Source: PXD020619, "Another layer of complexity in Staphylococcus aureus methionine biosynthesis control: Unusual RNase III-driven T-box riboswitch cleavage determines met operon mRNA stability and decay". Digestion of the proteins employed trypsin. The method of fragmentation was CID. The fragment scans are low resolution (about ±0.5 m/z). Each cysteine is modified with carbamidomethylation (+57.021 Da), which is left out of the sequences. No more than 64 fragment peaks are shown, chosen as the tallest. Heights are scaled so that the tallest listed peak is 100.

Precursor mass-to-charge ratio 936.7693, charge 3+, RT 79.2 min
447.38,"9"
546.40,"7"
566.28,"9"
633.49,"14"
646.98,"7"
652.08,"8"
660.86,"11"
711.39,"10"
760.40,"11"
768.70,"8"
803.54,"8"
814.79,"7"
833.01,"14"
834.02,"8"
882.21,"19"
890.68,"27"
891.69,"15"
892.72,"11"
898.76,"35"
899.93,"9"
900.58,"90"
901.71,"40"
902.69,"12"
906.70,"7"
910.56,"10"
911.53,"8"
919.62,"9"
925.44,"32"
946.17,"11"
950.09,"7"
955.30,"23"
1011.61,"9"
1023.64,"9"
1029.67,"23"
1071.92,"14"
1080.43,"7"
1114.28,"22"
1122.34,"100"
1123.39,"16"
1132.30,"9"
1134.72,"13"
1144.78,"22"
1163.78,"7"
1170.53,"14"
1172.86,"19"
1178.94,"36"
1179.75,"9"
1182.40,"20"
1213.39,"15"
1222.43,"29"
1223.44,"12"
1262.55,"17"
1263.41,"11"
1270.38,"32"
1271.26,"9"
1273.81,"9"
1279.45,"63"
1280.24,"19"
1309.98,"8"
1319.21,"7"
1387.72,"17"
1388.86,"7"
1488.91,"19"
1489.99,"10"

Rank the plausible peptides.
DK[Label:13C(6)15N(2)]NSITNESHWTNEDEPGLSVYEK[Label:13C(6)15N(2)] (0.99)

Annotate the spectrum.
447.38	y3
546.40	y4
566.28	b5
633.49	y5
660.86	b11++
711.39	b12++
768.70	b13++
803.54	y7
833.01	b14++
890.68	b15++
898.76	y23+++
900.58	y8
901.71	y8 M+1
906.70	y15++
910.56	b8
946.17	b16-H2O++
950.09	y16++
955.30	b16++
1011.61	y9-H2O
1029.67	y9
1071.92	y18++
1122.34	y19++
1132.30	b20++
1134.72	b10
1144.78	y10
1172.86	b21-H2O++
1178.94	y20++
1222.43	y21++
1270.38	y22-H2O++
1273.81	y11
1279.45	y22++
1387.72	y12
1388.86	y12 M+1
1488.91	y13
1489.99	y13 M+1

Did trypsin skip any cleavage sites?
None.

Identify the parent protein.
Oxidoreductase family protein (NWMN_0321, A0A0H3K658), residues 135 to 158.

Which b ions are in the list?
b5, b8, b10, b11, b12, b13, b14, b15, b16 and b20.